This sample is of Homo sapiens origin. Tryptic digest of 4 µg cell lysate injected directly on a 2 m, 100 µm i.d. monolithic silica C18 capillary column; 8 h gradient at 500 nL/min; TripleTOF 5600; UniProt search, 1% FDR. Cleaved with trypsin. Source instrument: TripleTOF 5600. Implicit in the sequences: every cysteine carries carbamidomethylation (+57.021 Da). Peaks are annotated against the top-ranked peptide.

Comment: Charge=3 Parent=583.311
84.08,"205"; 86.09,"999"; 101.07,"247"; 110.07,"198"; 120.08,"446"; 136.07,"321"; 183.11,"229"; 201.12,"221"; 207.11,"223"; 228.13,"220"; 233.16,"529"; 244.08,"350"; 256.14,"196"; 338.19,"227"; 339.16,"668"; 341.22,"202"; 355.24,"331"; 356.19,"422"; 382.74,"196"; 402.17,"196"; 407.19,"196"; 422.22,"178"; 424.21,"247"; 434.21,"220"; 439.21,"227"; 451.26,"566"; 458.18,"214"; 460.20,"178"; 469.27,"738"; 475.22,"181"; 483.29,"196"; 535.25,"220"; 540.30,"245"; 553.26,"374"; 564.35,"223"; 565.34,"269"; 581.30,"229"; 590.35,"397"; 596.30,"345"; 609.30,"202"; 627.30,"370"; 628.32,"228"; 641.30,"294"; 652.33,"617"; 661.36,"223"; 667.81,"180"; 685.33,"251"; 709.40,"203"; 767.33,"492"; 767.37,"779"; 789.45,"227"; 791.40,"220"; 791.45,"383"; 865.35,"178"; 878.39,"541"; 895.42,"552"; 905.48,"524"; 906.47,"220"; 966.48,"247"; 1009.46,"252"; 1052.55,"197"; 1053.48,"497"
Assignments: {"86.09": "imm L/I", "136.07": "imm Y", "338.19": "b3-H2O", "339.16": "b3-NH3", "341.22": "internal-VQL", "356.19": "b3", "407.19": "y3-NH3", "424.21": "y3", "439.21": "y7-H2O++", "451.26": "b4-H2O", "469.27": "b4", "475.22": "y8-NH3++", "535.25": "y4-H2O", "553.26": "y4", "564.35": "b5-H2O", "565.34": "b5-NH3", "652.33": "y5", "767.37": "y6", "878.39": "y7-NH3", "895.42": "y7", "1053.48": "y9"}
Candidate sequences:
- QVQLLISAQDVENYK (99%)
Modifications: none; Calculated monoisotopic mass: 1746.9152 Da; Matched intensity: 45%; Backbone bonds with an ion: 8 of 14; Source protein: Inositol 1,4,5-trisphosphate-gated calcium channel ITPR3 (ITPR3, Q14573); Residues: 1094-1108; Organism: Homo sapiens; Neutral mass: 1746.911 Da; Stretches of unproven order: Q1-Q3, S7-A8, N13-K15